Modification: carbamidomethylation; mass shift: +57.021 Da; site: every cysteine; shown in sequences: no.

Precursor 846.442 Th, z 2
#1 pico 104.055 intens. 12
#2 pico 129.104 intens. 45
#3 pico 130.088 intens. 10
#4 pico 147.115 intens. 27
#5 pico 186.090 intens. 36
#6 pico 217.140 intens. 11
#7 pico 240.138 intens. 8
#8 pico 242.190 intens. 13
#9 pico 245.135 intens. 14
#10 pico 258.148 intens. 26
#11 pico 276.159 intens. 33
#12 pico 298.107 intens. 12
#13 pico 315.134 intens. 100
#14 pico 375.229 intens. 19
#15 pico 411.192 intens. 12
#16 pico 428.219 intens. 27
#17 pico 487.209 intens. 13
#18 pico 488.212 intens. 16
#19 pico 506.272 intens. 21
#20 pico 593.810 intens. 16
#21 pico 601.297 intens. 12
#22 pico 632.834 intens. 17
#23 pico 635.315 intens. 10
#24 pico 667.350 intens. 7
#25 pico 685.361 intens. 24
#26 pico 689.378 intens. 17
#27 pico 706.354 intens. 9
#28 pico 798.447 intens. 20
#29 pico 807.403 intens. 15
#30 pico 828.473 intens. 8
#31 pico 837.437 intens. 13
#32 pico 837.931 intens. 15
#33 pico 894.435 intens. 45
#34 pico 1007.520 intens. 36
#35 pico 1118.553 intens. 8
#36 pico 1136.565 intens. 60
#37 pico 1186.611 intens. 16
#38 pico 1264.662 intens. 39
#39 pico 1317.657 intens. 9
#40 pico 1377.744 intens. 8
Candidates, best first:
1. ANELKELSTAEMVEK [99%]
Modified residues: none; Molecular formula: C71H122N18O27S; Calculated monoisotopic mass: 1690.8448 Da; Bond coverage: 13 of 14; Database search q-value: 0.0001; Protein match: Large ribosomal subunit protein uL29 (rpmC, A0A2R7ZTN3); Residues: 3-17; Species: Carnobacterium divergens; Neutral mass: 1690.869 Da
Fragment matches:
#1 pico 104.055 intens. 12 M immonium
#2 pico 129.104 intens. 45 y1-H2O
#3 pico 130.088 intens. 10 y1-NH3
#4 pico 147.115 intens. 27 y1
#5 pico 186.090 intens. 36 b2
#6 pico 217.140 intens. 11 ?
#7 pico 240.138 intens. 8 ?
#8 pico 242.190 intens. 13 int(LK)
#9 pico 245.135 intens. 14 ?
#10 pico 258.148 intens. 26 y2-H2O
#11 pico 276.159 intens. 33 y2
#12 pico 298.107 intens. 12 b3-NH3
#13 pico 315.134 intens. 100 b3
#14 pico 375.229 intens. 19 y3
#15 pico 411.192 intens. 12 b4-NH3
#16 pico 428.219 intens. 27 b4
#17 pico 487.209 intens. 13 ?
#18 pico 488.212 intens. 16 ?
#19 pico 506.272 intens. 21 y4
#20 pico 593.810 intens. 16 b11²⁺
#21 pico 601.297 intens. 12 ?
#22 pico 632.834 intens. 17 y11²⁺
#23 pico 635.315 intens. 10 y5
#24 pico 667.350 intens. 7 b6-H2O
#25 pico 685.361 intens. 24 b6
#26 pico 689.378 intens. 17 y12²⁺
#27 pico 706.354 intens. 9 y6
#28 pico 798.447 intens. 20 b7
#29 pico 807.403 intens. 15 y7
#30 pico 828.473 intens. 8 ?
#31 pico 837.437 intens. 13 p-H2O²⁺
#32 pico 837.931 intens. 15 p-NH3²⁺
#33 pico 894.435 intens. 45 y8
#34 pico 1007.520 intens. 36 y9
#35 pico 1118.553 intens. 8 y10-H2O
#36 pico 1136.565 intens. 60 y10
#37 pico 1186.611 intens. 16 b11
#38 pico 1264.662 intens. 39 y11
#39 pico 1317.657 intens. 9 b12
#40 pico 1377.744 intens. 8 y12

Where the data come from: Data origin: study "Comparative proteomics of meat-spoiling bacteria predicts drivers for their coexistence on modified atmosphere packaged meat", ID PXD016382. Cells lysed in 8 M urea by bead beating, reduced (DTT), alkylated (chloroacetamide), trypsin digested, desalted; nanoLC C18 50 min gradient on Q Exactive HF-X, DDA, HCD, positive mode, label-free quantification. Conditions of this sample: material: bacterial cells; medium: meat simulation medium; time: exponential growth phase. Cleavage enzyme: trypsin. Acquired on Q Exactive HF-X with HCD.